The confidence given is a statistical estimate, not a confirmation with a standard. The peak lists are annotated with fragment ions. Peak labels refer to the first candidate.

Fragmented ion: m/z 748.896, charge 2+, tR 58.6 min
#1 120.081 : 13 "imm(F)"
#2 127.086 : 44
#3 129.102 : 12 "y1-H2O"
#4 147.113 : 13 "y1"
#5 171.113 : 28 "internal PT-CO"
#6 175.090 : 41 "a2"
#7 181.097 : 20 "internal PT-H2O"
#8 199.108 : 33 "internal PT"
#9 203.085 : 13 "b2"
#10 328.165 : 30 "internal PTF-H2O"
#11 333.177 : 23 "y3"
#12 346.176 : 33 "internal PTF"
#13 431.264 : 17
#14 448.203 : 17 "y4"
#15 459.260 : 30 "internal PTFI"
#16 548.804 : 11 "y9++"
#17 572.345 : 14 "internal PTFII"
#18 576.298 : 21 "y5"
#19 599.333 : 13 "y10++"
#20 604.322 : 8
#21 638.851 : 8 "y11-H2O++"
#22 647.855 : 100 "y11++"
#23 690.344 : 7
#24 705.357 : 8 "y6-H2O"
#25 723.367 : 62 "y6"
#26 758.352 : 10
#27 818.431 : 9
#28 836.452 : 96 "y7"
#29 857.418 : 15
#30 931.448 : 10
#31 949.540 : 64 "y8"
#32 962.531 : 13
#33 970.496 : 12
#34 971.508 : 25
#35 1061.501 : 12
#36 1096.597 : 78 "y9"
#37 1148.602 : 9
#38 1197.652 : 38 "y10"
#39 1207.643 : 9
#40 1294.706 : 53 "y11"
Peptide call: AMPTFIIFKDGEK (high)
Mods: none
Elemental formula: C70H109N15O19S
Intensity explained: 81%
Bond coverage: 10 of 12
Protein's organism: Sordaria macrospora
Order taken from the database: A1-M2, G11-E12

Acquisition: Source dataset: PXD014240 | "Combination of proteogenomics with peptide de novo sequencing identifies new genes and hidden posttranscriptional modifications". The sample was prepared from Sordaria macrospora. The sample: strain: R19027 (wild type); genotype: wild type; genome: PRJNA391581; material: mycelium; time: 7 days; medium: BMM liquid medium; method: trypsin digestion, pH 8. The peptides result from digestion with trypsin.